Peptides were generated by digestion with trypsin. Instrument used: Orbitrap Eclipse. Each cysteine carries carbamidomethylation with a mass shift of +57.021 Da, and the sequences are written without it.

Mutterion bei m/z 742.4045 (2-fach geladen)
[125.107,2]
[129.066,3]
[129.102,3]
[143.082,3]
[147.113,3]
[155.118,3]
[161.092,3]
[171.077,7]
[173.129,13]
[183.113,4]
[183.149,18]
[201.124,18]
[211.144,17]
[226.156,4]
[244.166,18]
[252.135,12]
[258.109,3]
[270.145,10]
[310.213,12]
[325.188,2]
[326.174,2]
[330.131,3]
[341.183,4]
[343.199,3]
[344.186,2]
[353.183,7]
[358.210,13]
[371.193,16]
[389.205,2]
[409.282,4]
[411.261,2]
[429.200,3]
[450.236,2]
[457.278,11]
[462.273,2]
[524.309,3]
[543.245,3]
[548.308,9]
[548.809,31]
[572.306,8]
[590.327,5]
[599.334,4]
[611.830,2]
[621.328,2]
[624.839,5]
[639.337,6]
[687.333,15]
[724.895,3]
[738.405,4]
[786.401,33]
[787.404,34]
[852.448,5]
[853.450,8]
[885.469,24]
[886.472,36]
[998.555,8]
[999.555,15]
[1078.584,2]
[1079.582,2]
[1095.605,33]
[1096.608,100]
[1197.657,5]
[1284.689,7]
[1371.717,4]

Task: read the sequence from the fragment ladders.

Precursor m/z = 742.4045, charge = 2+, neutral mass = 1482.794 Da.

y fragments, read from the C-terminus, starting with one water and one proton (19.018):
y1 147.113: +128.095 = K
y2 244.166: +97.053 = P
y3 358.210: +114.044 = N
y4 457.278: +99.068 = V
y5 572.306: +115.028 = D
y6 687.333: +115.027 = D
y7 786.401: +99.068 = V
y8 885.469: +99.068 = V
y9 998.555: +113.086 = L/I
y10 1095.605: +97.050 = P
From: last y ion; to: whole peptide (MH+); difference: 388.20 = a gap of unknown composition

The b series goes from the N-terminus, and its starting value is a proton (1.007):
b2 201.124: +200.117 = maybe L/I + S, or T + V; order not shown
b4 389.205: +188.081 = maybe G + M, or S + T; order not shown

Partial sequence: (200.117 Da)(188.081 Da)PLVVDDVNPK. Leu and Ile weigh the same, so both are written L.

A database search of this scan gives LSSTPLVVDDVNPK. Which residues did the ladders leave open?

200.117 = LS (calculated 200.116)
188.081 = ST (calculated 188.080)
Its calculated mass is 1482.793 Da, and the precursor gives 1482.794.

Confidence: almost certain
Identified fragments: [(147.113, "y1 +K"), (244.166, "y2 +P"), (358.210, "y3 +N"), (457.278, "y4 +V"), (572.306, "y5 +D"), (687.333, "y6 +D"), (786.401, "y7 +V"), (885.469, "y8 +V"), (998.555, "y9 +L"), (1095.605, "y10 +P"), (548.308, "y10++"), (201.124, "b2 +LS"), (389.205, "b4 +ST"), (129.102, "y1-H2O"), (226.156, "y2-H2O"), (341.183, "y3-NH3"), (1078.584, "y10-NH3"), (183.113, "b2-H2O"), (270.145, "b3-H2O"), (371.193, "b4-H2O"), (173.129, "a2"), (310.213, "internal PLV"), (330.131, "internal VDD"), (409.282, "internal PLVV"), (411.261, "internal TPLV"), (429.200, "internal VVDD"), (524.309, "internal PLVVD"), (639.337, "internal PLVVDD"), (1079.582, "y10-NH3 13C")]